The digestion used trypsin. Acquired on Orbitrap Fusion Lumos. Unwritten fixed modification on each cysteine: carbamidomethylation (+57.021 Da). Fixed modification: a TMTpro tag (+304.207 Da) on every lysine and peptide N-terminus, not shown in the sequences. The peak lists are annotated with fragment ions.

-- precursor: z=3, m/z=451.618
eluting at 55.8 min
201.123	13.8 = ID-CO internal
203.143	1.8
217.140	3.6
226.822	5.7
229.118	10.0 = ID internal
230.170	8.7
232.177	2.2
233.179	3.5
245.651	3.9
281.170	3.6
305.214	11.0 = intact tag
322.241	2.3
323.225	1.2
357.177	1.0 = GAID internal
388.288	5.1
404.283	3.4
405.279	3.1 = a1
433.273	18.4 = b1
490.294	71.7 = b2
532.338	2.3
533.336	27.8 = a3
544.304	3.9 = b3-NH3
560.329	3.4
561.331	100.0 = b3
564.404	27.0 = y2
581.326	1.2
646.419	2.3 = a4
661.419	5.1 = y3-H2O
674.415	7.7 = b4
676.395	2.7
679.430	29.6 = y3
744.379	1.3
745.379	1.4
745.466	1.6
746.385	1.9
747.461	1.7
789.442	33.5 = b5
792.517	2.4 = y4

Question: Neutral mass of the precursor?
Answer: By the relation M = (m/z − 1.00728) × 3, M is 1351.832 Da.

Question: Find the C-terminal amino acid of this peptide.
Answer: Lysine, K.

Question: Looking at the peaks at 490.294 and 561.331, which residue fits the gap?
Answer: The separation is 71.037, consistent with alanine (A) at residue mass 71.037.

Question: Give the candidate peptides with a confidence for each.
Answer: QGAIDLK [0.99]

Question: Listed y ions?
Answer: y2, y3 and y4.